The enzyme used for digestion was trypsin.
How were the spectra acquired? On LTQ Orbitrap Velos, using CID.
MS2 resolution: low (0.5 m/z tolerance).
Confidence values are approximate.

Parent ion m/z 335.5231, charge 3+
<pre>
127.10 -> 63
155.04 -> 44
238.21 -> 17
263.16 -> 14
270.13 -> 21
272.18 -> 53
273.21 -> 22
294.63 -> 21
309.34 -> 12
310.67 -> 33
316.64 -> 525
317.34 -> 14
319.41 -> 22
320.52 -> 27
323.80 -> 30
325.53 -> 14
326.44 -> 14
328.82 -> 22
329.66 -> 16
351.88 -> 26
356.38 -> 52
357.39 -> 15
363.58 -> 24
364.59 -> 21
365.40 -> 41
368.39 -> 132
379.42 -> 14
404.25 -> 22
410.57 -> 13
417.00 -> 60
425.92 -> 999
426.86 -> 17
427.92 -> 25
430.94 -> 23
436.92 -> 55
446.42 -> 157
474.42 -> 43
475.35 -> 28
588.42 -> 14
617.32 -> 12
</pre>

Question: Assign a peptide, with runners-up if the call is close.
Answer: GPDFLATKR, 99%

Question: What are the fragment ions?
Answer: {"y3": 404.25, "y5 2+": 294.63, "y6 2+": 368.39, "y7 2+": 425.92, "y8 2+": 474.42, "y8 3+": 316.64, "b2": 155.04, "b3": 270.13, "b7 2+": 351.88, "a2": 127.10}

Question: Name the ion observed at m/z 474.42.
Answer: The signal at m/z 474.42 is annotated y8 2+: the last 8 residues (PDFLATKR), charge 2+.

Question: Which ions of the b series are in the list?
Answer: b2, b3 and b7.

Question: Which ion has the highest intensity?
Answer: The ion observed at m/z 425.92 is y7 2+. It represents the last 7 residues (DFLATKR), charge 2+.